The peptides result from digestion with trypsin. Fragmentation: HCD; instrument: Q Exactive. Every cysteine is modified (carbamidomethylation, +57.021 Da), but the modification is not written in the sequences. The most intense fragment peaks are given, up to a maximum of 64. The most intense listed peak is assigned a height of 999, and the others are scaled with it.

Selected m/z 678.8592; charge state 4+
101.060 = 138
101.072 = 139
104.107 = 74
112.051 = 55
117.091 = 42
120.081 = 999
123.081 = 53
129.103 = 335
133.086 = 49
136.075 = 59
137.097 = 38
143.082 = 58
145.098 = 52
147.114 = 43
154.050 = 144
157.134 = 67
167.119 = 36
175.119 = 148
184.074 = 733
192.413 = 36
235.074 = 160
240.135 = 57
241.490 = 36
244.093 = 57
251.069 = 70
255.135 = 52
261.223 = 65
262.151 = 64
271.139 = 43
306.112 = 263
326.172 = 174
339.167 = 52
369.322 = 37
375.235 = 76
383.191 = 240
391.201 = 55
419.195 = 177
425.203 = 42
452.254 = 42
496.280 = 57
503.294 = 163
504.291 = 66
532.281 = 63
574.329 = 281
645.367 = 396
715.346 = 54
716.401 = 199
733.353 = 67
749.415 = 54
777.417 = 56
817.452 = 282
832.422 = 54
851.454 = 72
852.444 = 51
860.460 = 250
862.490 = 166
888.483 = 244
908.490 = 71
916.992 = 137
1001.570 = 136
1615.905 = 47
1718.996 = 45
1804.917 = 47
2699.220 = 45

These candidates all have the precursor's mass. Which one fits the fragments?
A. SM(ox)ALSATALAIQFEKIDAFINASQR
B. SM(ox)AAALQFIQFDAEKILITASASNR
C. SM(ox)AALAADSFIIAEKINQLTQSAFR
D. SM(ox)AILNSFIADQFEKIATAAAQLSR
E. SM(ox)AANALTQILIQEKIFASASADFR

D
Matching the b and y ions to the spectrum gives 4 for A, 3 for B, 3 for C, 17 for D and 3 for E.

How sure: 99%
Matched peaks:
101.072	imm. Q
120.081	imm. F
143.082	internal AA
175.119	y1
235.074	b2
244.093	internal DQ
262.151	y2
271.139	internal AAQ
306.112	b3
375.235	y3
391.201	a4
419.195	b4
503.294	y4
532.281	b5
574.329	y5
645.367	y6
715.346	b7-18
716.401	y7
733.353	b7
817.452	y8
851.454	y16-18^2
860.460	y16^2
888.483	y9
908.490	y17-17^2
916.992	y17^2
1001.570	y10